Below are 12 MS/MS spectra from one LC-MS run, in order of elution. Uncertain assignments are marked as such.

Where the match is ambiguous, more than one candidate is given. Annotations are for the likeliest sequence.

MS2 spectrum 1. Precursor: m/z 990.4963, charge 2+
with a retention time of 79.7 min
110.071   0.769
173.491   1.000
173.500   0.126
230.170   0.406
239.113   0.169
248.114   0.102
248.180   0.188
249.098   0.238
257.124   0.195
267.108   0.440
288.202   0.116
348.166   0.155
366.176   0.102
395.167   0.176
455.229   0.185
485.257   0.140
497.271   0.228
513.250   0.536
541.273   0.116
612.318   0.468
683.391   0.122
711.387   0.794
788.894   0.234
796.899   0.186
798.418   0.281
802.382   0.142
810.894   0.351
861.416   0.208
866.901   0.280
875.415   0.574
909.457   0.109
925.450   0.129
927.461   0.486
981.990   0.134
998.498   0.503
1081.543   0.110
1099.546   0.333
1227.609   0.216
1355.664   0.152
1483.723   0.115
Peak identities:
m/z 497.27: y4
m/z 513.25: b3 +(tmt)-D(-h2o)GE
m/z 612.32: b4 +V
m/z 711.39: b5 +V
m/z 798.42: b6 +S
m/z 927.46: b7 +E
m/z 998.50: b8 +A
m/z 1099.55: b9 +T
m/z 1227.61: b10 +Q
m/z 1355.66: b11 +Q
m/z 1483.72: b12 +Q
m/z 810.89: b13++ +H
m/z 875.42: b14++ +E
m/z 909.46: b7-H2O
m/z 1081.54: b9-H2O
m/z 802.38: b13-NH3++
m/z 866.90: b14-NH3++
m/z 485.26: a3
m/z 683.39: a5
m/z 981.99: parent-NH3++
m/z 239.11: int. HE-CO
m/z 249.10: int. HE-H2O
m/z 257.12: int. QQ
m/z 267.11: int. HE
m/z 348.17: int. HEV-H2O
m/z 366.18: int. HEV
m/z 395.17: int. QHE
m/z 110.07: imm(H)
m/z 230.17: whole tag
Best hit: (tmt)-D(-h2o)GEVVSEATQQQHEVL
ID confidence: tentative
Other candidates: (tmt)-DGE(-h2o)VVSEATQQQHEVL - tentative

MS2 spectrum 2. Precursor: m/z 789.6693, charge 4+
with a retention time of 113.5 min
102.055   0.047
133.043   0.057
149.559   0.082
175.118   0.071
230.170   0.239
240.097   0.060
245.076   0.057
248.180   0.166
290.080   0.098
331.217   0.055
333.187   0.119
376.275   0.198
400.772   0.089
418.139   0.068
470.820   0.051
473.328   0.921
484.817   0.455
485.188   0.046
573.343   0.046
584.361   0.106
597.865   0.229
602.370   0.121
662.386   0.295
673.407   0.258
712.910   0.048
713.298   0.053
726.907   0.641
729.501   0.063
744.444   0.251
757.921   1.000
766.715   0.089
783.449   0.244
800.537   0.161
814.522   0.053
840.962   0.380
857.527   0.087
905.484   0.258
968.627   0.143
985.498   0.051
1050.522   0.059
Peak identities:
m/z 376.28: y1 +K(tmt)
m/z 473.33: y2 +P
m/z 602.37: y3 +E
m/z 673.41: y4 +A
m/z 744.44: y5 +A
m/z 857.53: y6 +L
m/z 729.50: b3 +(tmt)-K(tmt)AA
m/z 800.54: b4 +A
m/z 400.77: b4++
m/z 968.63: b6 +PA
m/z 484.82: b6++
m/z 597.87: b8++ +PE
m/z 662.39: b9++ +E
m/z 726.91: b10++ +E
m/z 783.45: b11++ +L
m/z 840.96: b12++ +D
m/z 905.48: b13++ +E
m/z 985.50: b14++ +C(cam)
m/z 584.36: y3-H2O
m/z 245.08: int. DE
m/z 290.08: int. EC(cam)
m/z 418.14: int. C(cam)EQ
m/z 485.19: int. PEEE
m/z 713.30: int. PEEELD
m/z 102.06: imm(E)
m/z 133.04: imm(C(cam))
m/z 230.17: whole tag
Best hit: (tmt)-K(tmt)AAAPAPEEELDEC(cam)EQALAAEPK(tmt) as its M+1 isotope
ID confidence: firm
Calculated mass: 3153.6472 Da
Bonds covered: 16 of 22
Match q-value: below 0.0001
Order taken from the database: K1-A3, P5-A6, P7-E8, E15-A17

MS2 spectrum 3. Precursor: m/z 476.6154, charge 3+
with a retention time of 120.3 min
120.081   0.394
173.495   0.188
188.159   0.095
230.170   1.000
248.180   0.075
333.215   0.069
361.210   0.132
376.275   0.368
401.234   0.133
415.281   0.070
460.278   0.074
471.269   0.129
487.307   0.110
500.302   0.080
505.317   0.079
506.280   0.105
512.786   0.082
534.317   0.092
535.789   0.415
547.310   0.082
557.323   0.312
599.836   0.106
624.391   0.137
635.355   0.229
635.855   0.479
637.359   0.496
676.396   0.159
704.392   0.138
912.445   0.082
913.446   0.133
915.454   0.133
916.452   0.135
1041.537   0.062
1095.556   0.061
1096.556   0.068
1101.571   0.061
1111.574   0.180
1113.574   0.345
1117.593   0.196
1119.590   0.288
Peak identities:
m/z 376.28: y1 +K(tmt)
m/z 534.32: y7++
m/z 361.21: b1 +(tmt)-M
m/z 460.28: b2 +V
m/z 547.31: b3 +S
m/z 333.22: a1
m/z 230.17: whole tag
Best hit: (tmt)-MVSLLQEK(tmt) + a sodium ion in place of a proton (+21.982 Da) (site open)
ID confidence: speculative

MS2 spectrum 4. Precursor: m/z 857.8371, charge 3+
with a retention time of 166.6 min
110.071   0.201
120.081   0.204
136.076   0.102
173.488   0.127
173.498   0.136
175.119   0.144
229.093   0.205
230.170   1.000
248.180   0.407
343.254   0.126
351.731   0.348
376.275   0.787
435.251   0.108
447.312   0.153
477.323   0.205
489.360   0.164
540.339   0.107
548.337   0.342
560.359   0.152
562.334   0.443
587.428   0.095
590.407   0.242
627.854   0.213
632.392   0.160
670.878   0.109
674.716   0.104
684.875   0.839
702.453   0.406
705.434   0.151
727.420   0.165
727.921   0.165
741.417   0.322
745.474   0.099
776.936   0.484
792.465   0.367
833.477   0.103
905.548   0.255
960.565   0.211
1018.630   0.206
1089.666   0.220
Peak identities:
m/z 376.28: y1 +K(tmt)
m/z 477.32: y2 +T
m/z 590.41: y3 +L
m/z 705.43: y4 +D
m/z 792.47: y5 +S
m/z 905.55: y6 +L
m/z 1018.63: y7 +L
m/z 1089.67: y8 +A
m/z 587.43: b1 +(tmt)-K(tmt)
m/z 702.45: b2 +N(deam)
m/z 351.73: b2++
m/z 562.33: b7++
m/z 627.85: b8++ +M
m/z 684.88: b9++ +N
m/z 741.42: b10++ +I
m/z 776.94: b11++ +A
m/z 833.48: b12++ +L
m/z 110.07: imm(H)
m/z 230.17: whole tag
Best hit: (tmt)-K(tmt)N(deam)GGLGHMNIALLSDLTK(tmt) as its M+1 isotope
ID confidence: good
Calculated mass: 2569.4870 Da
Bonds covered: 13 of 17
Order taken from the database: G3-H7

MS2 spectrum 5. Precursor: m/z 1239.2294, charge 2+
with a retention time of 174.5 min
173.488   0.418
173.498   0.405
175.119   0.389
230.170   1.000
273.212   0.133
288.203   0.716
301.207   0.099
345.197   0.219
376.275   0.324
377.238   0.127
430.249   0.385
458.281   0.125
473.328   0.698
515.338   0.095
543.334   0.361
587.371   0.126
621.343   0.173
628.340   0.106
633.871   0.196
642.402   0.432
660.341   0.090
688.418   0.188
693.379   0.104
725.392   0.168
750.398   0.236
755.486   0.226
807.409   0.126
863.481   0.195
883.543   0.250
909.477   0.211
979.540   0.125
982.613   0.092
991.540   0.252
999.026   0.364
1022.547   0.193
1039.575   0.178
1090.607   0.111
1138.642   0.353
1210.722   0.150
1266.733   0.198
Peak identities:
m/z 175.12: y1 +R
m/z 288.20: y2 +I
m/z 628.34: y5 +PQD
m/z 725.39: y6 +P
m/z 909.48: y8 +PS
m/z 1266.73: y9 +K(tmt)
m/z 633.87: y9++
m/z 301.21: b1 +(tmt)-A
m/z 430.25: b2 +E
m/z 543.33: b3 +L
m/z 642.40: b4 +V
m/z 755.49: b5 +L
m/z 883.54: b6 +Q
m/z 982.61: b7 +V
m/z 1210.72: b9 +ID
m/z 273.21: a1
m/z 515.34: a3
m/z 230.17: whole tag
Best hit: (tmt)-AELVLQVIDK(tmt)PSPPQDIR as its M+1 isotope
ID confidence: firm
Calculated mass: 2475.4467 Da
Bonds covered: 13 of 17
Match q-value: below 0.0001
Order taken from the database: I8-D9, P11-S12, P14-D16

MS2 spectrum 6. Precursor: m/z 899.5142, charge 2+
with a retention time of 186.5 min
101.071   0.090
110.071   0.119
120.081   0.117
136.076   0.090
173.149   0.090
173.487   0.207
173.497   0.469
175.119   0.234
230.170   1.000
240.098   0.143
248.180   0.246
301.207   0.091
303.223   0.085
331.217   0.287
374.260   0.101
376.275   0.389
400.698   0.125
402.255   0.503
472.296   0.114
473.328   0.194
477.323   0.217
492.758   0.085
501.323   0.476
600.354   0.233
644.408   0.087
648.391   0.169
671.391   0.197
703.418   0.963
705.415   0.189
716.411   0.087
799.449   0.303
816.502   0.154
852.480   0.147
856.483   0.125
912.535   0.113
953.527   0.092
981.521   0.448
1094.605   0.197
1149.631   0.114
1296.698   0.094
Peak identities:
m/z 376.28: y1 +K(tmt)
m/z 477.32: y2 +T
m/z 703.42: y4 +PE
m/z 816.50: y5 +I
m/z 1149.63: y8 +GFE
m/z 1296.70: y9 +F
m/z 331.22: b1 +(tmt)-T
m/z 402.26: b2 +A
m/z 501.32: b3 +V
m/z 648.39: b4 +F
m/z 705.42: b5 +G
m/z 852.48: b6 +F
m/z 981.52: b7 +E
m/z 1094.61: b8 +I
m/z 303.22: a1
m/z 374.26: a2
m/z 473.33: a3
m/z 953.53: a7
m/z 120.08: imm(F)
m/z 230.17: whole tag
Best hit: (tmt)-TAVFGFEIPETK(tmt) as its M+1 isotope
ID confidence: firm
Calculated mass: 1796.0126 Da
Bonds covered: 10 of 11
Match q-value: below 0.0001
Order taken from the database: P9-E10

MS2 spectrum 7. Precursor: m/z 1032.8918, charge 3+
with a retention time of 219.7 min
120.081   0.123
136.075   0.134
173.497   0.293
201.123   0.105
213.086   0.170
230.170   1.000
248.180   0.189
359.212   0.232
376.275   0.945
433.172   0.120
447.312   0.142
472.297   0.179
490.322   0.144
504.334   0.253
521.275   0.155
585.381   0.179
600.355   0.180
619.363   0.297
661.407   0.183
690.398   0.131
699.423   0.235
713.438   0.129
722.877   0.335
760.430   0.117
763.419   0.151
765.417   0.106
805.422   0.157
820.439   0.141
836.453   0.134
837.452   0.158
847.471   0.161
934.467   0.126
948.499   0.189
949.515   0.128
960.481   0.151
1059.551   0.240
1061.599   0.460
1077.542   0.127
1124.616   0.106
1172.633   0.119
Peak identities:
m/z 376.28: y1 +K(tmt)
m/z 447.31: y2 +A
m/z 1061.60: y8
m/z 960.48: b7
m/z 1059.55: b8 +V
m/z 1172.63: b9 +I
m/z 136.08: imm(Y)
m/z 230.17: whole tag
Best hit: (tmt)-VQETGDTVISNAYVDLVPTSDTLAK(tmt) as its M+2 isotope
ID confidence: good
Calculated mass: 3093.6487 Da
Bonds covered: 6 of 24
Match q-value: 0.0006
Order taken from the database: V1-T7, S10-V17, P18-L23

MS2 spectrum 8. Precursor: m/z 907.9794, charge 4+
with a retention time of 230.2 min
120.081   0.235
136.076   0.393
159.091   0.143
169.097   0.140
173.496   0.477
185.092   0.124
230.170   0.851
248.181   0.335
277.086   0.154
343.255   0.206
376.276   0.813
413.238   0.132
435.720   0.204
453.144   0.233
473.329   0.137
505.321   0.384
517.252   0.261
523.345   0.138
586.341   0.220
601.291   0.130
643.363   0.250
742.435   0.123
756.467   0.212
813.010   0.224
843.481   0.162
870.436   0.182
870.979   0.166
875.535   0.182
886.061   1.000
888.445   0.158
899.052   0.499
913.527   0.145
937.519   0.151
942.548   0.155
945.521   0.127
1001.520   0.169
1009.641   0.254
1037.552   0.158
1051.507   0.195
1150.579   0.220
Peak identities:
m/z 376.28: y1 +K(tmt)
m/z 473.33: y2 +P
m/z 1009.64: y7
m/z 505.32: y7++
m/z 870.98: y13++
m/z 1037.55: y15++ +WF
m/z 643.36: b4
m/z 742.44: b5 +V
m/z 843.48: b6 +T
m/z 942.55: b7 +V
m/z 120.08: imm(F)
m/z 159.09: imm(W)
m/z 230.17: whole tag
Best hit: (tmt)-GLQDVTVM(ox)EPAPAWFEC(cam)ELSIPSVRPPK(tmt) as its M+1 isotope
ID confidence: fair
Other candidates: (tmt)-GLQDVTVMEP(ox)APAWFEC(cam)ELSIPSVRPPK(tmt) as its M+1 isotope - speculative; (tmt)-GLQDVTVMEPAP(ox)AWFEC(cam)ELSIPSVRPPK(tmt) as its M+1 isotope - speculative

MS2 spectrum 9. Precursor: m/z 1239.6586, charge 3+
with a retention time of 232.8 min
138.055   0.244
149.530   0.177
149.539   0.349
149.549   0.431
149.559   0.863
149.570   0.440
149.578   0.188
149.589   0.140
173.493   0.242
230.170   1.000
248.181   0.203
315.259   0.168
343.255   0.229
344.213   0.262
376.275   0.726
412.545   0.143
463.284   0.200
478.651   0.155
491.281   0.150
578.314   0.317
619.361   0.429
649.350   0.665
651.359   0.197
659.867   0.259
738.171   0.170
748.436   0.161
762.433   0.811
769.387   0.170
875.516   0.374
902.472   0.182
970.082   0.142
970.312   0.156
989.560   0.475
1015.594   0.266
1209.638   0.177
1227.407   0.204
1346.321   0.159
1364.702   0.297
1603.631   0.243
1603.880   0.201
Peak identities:
m/z 376.28: y1 +K(tmt)
m/z 619.36: y3 +NE
m/z 902.47: y6 +PAD
m/z 659.87: y9++ +RLF
m/z 344.21: b1 +(tmt)-N
m/z 491.28: b2 +F
m/z 578.31: b3 +S
m/z 649.35: b4 +A
m/z 762.43: b5 +I
m/z 875.52: b6 +I
m/z 989.56: b7 +N
m/z 651.36: y9-NH3++
m/z 463.28: a2
m/z 230.17: whole tag
Best hit: (tmt)-NFSAIINPPQAC(cam)ILAVGASEDRLFPADNEK(tmt) as its M+1 isotope
ID confidence: good
Calculated mass: 3714.9445 Da
Bonds covered: 11 of 29
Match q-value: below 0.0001
Order taken from the database: P8-D21, R22-F24, P25-D27, N28-E29

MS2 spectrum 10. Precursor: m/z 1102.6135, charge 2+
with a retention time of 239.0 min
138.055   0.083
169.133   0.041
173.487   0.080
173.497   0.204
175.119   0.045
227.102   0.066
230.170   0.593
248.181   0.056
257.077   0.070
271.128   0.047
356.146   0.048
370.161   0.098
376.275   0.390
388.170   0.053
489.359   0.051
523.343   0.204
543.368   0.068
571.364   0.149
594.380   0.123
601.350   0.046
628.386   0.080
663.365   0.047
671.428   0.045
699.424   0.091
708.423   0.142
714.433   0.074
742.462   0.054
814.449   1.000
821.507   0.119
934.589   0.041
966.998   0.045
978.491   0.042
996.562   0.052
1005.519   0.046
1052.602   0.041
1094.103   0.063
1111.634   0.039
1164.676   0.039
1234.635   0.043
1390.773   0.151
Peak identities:
m/z 376.28: y1 +K(tmt)
m/z 523.34: y2 +F
m/z 594.38: y3 +A
m/z 708.42: y4 +N
m/z 821.51: y5 +L
m/z 934.59: y6 +I
m/z 1164.68: y8 +ET
m/z 1390.77: y10 +PE
m/z 571.36: b2 +(tmt)-LK(succ)
m/z 628.39: b3 +G
m/z 699.42: b4 +A
m/z 814.45: b5 +D
m/z 543.37: a2
m/z 671.43: a4
m/z 1094.10: parent-NH3++
m/z 227.10: int. PE
m/z 356.15: int. PEE
m/z 230.17: whole tag
Best hit: (tmt)-LK(succ)GADPEETILNAFK(tmt)
ID confidence: good
Calculated mass: 2203.2142 Da
Bonds covered: 11 of 14
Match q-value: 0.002
Order taken from the database: L1-K2, P6-E7, E8-T9

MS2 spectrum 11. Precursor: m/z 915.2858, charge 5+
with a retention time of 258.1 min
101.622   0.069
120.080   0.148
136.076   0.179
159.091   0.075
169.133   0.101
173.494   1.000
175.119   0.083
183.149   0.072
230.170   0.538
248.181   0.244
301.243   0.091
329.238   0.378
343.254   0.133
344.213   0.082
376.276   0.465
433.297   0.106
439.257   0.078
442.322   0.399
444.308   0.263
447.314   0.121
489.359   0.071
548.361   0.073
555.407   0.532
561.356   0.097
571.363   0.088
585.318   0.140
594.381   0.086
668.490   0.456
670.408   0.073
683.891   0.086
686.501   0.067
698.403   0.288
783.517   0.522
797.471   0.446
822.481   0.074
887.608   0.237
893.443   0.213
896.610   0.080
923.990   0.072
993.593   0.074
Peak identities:
m/z 376.28: y1 +K(tmt)
m/z 887.61: y4 +PGK(tmt)
m/z 444.31: y4++
m/z 561.36: y6++ +AY
m/z 344.21: b1 +(tmt)-N
m/z 585.32: b4 +PSG
m/z 698.40: b5 +L
m/z 797.47: b6 +V
m/z 993.59: b8 +PV
m/z 670.41: a5
m/z 439.26: int. PVLE
m/z 136.08: imm(Y)
m/z 230.17: whole tag
Best hit: (tmt)-NPSGLVPVLENSQGQLIYESAITC(cam)EYLDEAYPGK(tmt)K(tmt) as its M+2 isotope
ID confidence: tentative

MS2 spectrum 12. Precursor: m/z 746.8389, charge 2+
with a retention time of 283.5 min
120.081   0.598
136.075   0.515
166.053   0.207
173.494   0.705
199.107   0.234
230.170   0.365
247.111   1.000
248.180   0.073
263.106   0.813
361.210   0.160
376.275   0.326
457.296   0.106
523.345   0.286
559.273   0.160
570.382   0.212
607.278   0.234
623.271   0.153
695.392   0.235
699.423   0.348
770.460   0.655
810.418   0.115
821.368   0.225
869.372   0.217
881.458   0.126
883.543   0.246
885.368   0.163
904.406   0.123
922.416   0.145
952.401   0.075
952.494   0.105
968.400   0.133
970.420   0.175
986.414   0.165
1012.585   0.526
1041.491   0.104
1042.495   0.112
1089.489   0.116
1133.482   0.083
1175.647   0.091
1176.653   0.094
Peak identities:
m/z 247.11: y2 +PM
m/z 361.21: b1 +(tmt)-M
m/z 623.27: b3 +M(ox)D
m/z 885.37: b5 +FD
m/z 986.41: b6 +T
m/z 1133.48: b7 +F
m/z 559.27: b3-CH4SO
m/z 821.37: b5-CH4SO
m/z 922.42: b6-CH4SO
m/z 968.40: b6-H2O
m/z 120.08: imm(F)
m/z 230.17: whole tag
Best hit: (tmt)-MM(ox)DFDTFLPM
ID confidence: fair
Other candidates: (tmt)-MMDFDTFLPM(ox) - speculative

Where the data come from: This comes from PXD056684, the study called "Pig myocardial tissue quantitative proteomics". Derived from Sus scrofa domesticus. Protease used: trypsin. The measurements used Orbitrap Fusion as the mass spectrometer and HCD for fragmentation.